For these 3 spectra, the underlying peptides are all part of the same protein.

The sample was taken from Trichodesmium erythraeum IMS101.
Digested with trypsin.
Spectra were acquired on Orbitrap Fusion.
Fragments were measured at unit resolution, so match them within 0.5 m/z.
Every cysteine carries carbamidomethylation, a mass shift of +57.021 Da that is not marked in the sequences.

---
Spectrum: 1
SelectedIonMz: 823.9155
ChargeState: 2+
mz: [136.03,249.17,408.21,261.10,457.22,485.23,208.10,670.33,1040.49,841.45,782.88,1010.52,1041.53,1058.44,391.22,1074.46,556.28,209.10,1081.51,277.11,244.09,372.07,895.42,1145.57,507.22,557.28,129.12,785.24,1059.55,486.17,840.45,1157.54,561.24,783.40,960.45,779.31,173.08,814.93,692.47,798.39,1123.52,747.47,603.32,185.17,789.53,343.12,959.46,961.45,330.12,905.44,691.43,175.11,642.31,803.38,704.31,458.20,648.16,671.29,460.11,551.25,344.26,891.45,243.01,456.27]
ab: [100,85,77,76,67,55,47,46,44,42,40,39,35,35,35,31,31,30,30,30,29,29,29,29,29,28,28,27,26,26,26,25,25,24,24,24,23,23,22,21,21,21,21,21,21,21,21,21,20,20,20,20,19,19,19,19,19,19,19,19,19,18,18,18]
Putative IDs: {"QPYIASM[Oxidation]GIYVFNK": 0.99}
Assigned peaks: y1-H2O at 129.12; immonium Y at 136.03; b2-H2O at 208.10; y2-NH3 at 244.09; y2 at 261.10; b3-NH3 at 372.07; y3 at 408.21; b4-NH3 at 485.23; y4 at 507.22; b5-NH3 at 556.28; b6-H2O at 642.31; y5 at 670.33; y5 M+1 at 671.29; a7 at 779.31; y6 at 783.40; prec-H2O++ at 814.93; y7 at 840.45; b9-H2O at 959.46; b9-NH3 at 960.45; y9 at 1074.46; b10-NH3 at 1123.52; y10 at 1145.57

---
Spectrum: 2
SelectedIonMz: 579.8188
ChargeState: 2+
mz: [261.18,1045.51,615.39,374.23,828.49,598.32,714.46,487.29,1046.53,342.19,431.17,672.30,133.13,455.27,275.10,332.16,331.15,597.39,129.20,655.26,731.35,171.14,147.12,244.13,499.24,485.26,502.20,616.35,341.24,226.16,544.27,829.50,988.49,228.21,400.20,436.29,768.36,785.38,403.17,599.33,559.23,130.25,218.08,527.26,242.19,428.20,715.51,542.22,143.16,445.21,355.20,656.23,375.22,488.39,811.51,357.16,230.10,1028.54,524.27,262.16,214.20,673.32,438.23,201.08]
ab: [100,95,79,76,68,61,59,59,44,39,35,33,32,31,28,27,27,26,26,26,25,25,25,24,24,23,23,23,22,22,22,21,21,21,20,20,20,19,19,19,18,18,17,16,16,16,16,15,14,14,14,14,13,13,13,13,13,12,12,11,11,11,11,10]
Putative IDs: {"IGCNVQIINK": 0.99}
Assigned peaks: y1-H2O at 129.20; a2 at 143.16; y1 at 147.12; b2 at 171.14; y2-NH3 at 244.13; y2 at 261.18; b3 at 331.15; y3 at 374.23; y3 M+1 at 375.22; b4-NH3 at 428.20; b4 at 445.21; y4 at 487.29; y4 M+1 at 488.39; b5-NH3 at 527.26; b5 at 544.27; y5-NH3 at 598.32; y5-NH3 M+1 at 599.33; y5 at 615.39; y5 M+1 at 616.35; b6-NH3 at 655.26; b6-NH3 M+1 at 656.23; b6 at 672.30; b6 M+1 at 673.32; y6 at 714.46; y6 M+1 at 715.51; b7-NH3 at 768.36; b7 at 785.38; y7-NH3 at 811.51; y7 at 828.49; y7 M+1 at 829.50; y8 at 988.49; y9-NH3 at 1028.54; y9 at 1045.51; y9 M+1 at 1046.53

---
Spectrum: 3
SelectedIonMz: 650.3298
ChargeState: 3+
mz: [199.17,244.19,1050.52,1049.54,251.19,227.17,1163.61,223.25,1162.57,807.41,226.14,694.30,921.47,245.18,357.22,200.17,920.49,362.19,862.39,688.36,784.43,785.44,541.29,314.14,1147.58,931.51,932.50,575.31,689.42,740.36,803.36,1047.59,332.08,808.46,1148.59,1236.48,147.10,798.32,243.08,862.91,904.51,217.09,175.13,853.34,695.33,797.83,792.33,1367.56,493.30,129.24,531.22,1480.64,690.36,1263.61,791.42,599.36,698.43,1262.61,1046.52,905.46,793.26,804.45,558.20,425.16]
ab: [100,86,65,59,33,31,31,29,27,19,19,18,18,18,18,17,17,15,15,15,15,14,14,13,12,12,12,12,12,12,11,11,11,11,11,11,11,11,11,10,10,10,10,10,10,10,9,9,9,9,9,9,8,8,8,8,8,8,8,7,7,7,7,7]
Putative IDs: {"LIEDSEDTDFGKEILPK": 0.99}
Assigned peaks: y1 at 147.10; a2 at 199.17; y2-H2O at 226.14; b2 at 227.17; y2 at 244.19; y3 at 357.22; b5 at 558.20; y5 at 599.36; b13++ or y13++ at 740.36; y7 at 784.43; y14++ at 797.83; y15++ at 862.39; y8 at 931.51; y9 at 1046.52; y10 at 1147.58; y10 M+1 at 1148.59; y11 at 1262.61

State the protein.
Glucose-1-phosphate adenylyltransferase (Tery_4395, Q10WJ1).

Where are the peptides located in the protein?
QPYIASMGIYVFNK (204-217), LIEDSEDTDFGKEILPK (223-239), IGCNVQIINK (385-394).

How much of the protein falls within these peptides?
10% of the sequence (41 out of 428 residues).